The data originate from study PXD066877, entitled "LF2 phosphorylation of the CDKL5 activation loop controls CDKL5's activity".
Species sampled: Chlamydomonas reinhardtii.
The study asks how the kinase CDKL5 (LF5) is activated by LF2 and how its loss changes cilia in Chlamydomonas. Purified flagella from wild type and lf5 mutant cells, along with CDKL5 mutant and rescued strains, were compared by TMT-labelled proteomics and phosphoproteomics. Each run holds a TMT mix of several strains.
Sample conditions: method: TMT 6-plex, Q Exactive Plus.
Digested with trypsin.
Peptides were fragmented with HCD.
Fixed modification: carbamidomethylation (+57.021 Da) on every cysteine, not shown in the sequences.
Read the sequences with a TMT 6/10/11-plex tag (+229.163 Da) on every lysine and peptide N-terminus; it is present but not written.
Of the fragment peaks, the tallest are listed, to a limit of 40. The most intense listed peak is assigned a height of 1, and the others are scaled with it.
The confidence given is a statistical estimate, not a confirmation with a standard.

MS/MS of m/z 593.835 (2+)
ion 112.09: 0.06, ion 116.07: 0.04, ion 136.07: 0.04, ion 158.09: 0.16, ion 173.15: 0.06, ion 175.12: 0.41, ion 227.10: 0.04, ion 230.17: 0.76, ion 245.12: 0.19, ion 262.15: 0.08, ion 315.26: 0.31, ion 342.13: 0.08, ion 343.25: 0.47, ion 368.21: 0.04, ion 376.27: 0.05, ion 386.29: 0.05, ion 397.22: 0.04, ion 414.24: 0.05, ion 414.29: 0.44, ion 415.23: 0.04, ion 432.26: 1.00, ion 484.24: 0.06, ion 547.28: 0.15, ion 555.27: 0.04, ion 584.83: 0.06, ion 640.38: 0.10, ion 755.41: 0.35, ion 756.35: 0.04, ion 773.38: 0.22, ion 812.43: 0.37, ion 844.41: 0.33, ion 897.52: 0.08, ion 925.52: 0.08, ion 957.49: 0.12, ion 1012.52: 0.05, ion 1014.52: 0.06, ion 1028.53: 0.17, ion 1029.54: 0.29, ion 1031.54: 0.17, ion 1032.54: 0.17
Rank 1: IAPEDGISR (0.99)
Mods: only the fixed ones
Elemental formula: C48[13C]4H88N13[15N]O17
Calculated mass: 1185.6556 Da
Share of listed intensity explained: 81%
Cleavages seen: 7 of 8
From protein: Uncharacterized protein (CHLRE_02g084150v5, A0A2K3E0P6)
Observed mass: 1185.655 Da
Order not fixed by the main ion series: P3-E4
Annotated peaks:
112.09  imm R-17
158.09  y1-17
175.12  y1
227.10  internal-PE
230.17  whole tag
245.12  y2-17
262.15  y2
315.26  a1
342.13  internal-PED
343.25  b1
386.29  a2
414.24  y4-18
414.29  b2
415.23  y4-17
432.26  y4
547.28  y5
584.83  p-18^2+
640.38  b4
755.41  b5
756.35  y7-17
773.38  y7
812.43  b6
844.41  y8
897.52  a7
925.52  b7